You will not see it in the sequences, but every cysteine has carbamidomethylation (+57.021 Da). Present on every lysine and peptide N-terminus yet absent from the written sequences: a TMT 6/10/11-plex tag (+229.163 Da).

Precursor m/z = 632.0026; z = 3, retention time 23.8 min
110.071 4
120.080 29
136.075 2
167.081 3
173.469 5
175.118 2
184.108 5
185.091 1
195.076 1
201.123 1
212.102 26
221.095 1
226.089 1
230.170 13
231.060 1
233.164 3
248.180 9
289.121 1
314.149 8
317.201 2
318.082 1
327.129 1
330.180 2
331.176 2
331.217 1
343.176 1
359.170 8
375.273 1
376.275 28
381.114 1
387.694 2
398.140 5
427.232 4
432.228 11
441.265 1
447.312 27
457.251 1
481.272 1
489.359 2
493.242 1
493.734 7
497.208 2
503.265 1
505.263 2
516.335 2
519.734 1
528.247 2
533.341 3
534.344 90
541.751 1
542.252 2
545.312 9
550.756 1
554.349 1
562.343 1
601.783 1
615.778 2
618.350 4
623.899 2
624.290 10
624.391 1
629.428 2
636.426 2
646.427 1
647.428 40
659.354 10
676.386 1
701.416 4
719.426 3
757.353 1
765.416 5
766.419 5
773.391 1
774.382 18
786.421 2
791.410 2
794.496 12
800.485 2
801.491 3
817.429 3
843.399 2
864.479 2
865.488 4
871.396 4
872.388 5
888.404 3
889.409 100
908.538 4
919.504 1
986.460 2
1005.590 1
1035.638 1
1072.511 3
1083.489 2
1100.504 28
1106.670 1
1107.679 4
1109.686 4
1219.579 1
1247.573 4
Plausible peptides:
#1 SDLNDDPNFLSAK	0.99
Modifications: only the fixed ones
Elemental formula: C77[13C]8H134N18[15N]2O28
Calculated mass: 1892.9886 Da
Share of listed intensity explained: 74%
Cleavages seen: 12 of 12
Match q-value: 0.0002
Protein match: Putative bhlh/zip transcription factor (CTHT_0009920, G0S0G3)
Protein's organism: Chaetomium thermophilum
Fragment assignments: {"imm F": 120.080, "int(PN-CO)": 184.108, "int(LS)": 201.123, "int(PN)": 212.102, "cleaved tag": 230.170, "int(DD)": 231.060, "b1+": 317.201, "int(DPN)": 327.129, "int(PNF)": 359.170, "y1+": 376.275, "b2+": 432.228, "y2+": 447.312, "y3-H2O+": 516.335, "y3+": 534.344, "b3+": 545.312, "y4+": 647.428, "b4+": 659.354, "b5-NH3+": 757.353, "b5+": 774.382, "y5+": 794.496, "b6-H2O+": 871.396, "b6-NH3+": 872.388, "b6+": 889.409, "y6+": 908.538, "b7+": 986.460, "y7+": 1005.590, "a8+": 1072.511, "b8+": 1100.504, "a9+": 1219.579, "b9+": 1247.573}

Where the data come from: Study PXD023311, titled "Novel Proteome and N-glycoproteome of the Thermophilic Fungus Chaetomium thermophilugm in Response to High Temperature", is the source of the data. This one is from Thermochaetoides thermophila. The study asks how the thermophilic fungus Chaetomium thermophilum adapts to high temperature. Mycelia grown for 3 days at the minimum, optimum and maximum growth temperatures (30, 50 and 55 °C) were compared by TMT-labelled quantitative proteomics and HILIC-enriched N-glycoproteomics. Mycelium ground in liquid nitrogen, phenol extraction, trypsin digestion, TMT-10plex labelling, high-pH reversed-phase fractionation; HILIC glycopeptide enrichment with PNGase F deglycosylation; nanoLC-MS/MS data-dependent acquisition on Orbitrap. Enzyme: trypsin. Instrument: Q Exactive Plus (fragmentation by HCD).